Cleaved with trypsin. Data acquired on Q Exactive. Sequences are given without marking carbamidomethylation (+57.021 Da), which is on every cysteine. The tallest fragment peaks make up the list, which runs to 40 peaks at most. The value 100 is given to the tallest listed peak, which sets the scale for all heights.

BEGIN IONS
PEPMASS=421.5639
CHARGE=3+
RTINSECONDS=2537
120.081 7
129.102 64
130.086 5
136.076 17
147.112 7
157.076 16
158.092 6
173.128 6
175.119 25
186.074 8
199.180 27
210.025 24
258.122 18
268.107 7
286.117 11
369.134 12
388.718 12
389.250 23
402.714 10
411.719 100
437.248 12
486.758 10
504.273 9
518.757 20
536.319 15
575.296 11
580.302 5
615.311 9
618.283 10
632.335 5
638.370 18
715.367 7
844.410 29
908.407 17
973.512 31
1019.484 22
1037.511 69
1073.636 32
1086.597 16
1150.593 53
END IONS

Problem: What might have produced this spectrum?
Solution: LLKEM[+15.9949]QDTIR 99%

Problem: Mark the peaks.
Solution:
m/z 158.092: y1-NH3
m/z 175.119: y1
m/z 199.180: a2
m/z 389.250: y3
m/z 486.758: y8-CH4SO++
m/z 504.273: y4
m/z 518.757: y8++
m/z 575.296: y9++
m/z 615.311: y5-NH3
m/z 632.335: y5
m/z 715.367: y6-CH4SO
m/z 844.410: y7-CH4SO
m/z 908.407: y7
m/z 1019.484: y8-NH3